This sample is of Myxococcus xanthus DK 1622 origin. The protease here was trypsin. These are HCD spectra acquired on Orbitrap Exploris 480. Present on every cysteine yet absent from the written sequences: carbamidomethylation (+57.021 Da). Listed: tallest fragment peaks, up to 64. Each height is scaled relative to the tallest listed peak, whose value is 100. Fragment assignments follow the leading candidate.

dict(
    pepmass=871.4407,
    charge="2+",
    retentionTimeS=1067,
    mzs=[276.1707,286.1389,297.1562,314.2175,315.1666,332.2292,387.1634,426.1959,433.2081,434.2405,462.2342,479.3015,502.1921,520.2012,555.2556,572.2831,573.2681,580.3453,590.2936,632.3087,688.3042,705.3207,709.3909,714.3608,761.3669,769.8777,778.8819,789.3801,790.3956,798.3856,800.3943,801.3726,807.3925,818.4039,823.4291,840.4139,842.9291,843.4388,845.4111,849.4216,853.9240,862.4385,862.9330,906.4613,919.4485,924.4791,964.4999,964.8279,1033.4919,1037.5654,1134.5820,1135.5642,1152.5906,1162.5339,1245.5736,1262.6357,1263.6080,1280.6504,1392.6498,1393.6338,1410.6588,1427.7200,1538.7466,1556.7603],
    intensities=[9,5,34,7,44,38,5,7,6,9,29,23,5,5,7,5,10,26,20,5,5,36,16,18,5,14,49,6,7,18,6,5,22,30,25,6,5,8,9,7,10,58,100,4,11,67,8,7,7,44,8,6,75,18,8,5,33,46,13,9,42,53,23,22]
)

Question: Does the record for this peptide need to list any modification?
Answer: No, none to report.

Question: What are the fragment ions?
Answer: 332.2292 -> y3 | 479.3015 -> y4 | 580.3453 -> y5 | 709.3909 -> y6 | 823.4291 -> y7 | 924.4791 -> y8 | 1037.5654 -> y9 | 1152.5906 -> y10 | 1280.6504 -> y11 | 1427.7200 -> y12 | 714.3608 -> y12^2 | 1556.7603 -> y13 | 778.8819 -> y13^2 | 842.9291 -> y14^2 | 315.1666 -> b3 | 462.2342 -> b4 | 590.2936 -> b5 | 705.3207 -> b6 | 818.4039 -> b7 | 919.4485 -> b8 | 1033.4919 -> b9 | 1162.5339 -> b10 | 1410.6588 -> b12 | 1538.7466 -> b13 | 769.8777 -> b13^2 | 798.3856 -> b14^2 | 314.2175 -> y3-18 | 906.4613 -> y8-18 | 1134.5820 -> y10-18 | 1135.5642 -> y10-17 | 1262.6357 -> y11-18 | 297.1562 -> b3-18 | 572.2831 -> b5-18 | 573.2681 -> b5-17 | 800.3943 -> b7-18 | 801.3726 -> b7-17 | 1245.5736 -> b11-18 | 1392.6498 -> b12-18 | 1393.6338 -> b12-17 | 761.3669 -> b13-17^2 | 789.3801 -> b14-18^2 | 434.2405 -> a4 | 862.4385 -> precursor-18^2 | 862.9330 -> precursor-17^2 | 276.1707 -> int FK | 520.2012 -> int EFQD

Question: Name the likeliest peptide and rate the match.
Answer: GKEFQDITNETFKGK
Estimated confidence: 99%
Competing matches: none found

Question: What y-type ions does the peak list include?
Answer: y3, y4, y5, y6, y7, y8, y9, y10, y11, y12, y13 and y14.